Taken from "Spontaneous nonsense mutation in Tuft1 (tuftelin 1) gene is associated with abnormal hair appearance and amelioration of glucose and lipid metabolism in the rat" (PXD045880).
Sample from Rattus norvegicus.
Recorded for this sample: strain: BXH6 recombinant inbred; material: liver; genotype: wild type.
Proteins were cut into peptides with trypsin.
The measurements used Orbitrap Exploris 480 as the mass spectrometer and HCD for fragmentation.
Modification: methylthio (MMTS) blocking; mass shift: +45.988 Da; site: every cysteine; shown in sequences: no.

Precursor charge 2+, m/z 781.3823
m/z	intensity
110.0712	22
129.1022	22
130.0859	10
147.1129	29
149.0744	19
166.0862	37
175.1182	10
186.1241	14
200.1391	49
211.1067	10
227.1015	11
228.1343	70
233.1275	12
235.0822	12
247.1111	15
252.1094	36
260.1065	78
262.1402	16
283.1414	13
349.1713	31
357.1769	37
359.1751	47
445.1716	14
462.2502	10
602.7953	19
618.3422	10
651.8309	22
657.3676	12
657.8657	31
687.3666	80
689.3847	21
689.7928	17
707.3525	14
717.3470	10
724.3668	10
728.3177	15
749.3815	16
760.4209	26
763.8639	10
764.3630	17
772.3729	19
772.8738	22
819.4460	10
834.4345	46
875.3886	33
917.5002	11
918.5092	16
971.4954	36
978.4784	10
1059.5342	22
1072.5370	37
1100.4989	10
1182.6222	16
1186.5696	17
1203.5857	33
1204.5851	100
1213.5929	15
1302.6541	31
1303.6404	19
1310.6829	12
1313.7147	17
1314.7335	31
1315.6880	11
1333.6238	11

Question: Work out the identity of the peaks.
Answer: 110.0712 is immonium H | 129.1022 is y1-H2O+ | 130.0859 is y1-NH3+ | 147.1129 is y1+ | 200.1391 is QV-CO internal | 228.1343 is QV internal | 260.1065 is b2+ | 262.1402 is y2+ | 349.1713 is y3+ | 359.1751 is b3+ | 462.2502 is y4+ | 651.8309 is y12++ | 687.3666 is y7+ | 707.3525 is y13-NH3++ | 728.3177 is b6+ | 772.3729 is prec-H2O++ | 772.8738 is prec-NH3++ | 834.4345 is y8+ | 875.3886 is b7+ | 971.4954 is y9+ | 1072.5370 is y10+ | 1100.4989 is b10+ | 1186.5696 is y11-NH3+ | 1203.5857 is y11+ | 1213.5929 is b11+ | 1302.6541 is y12+

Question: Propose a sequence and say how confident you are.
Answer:
* MQVMTHFPGAISDK, very high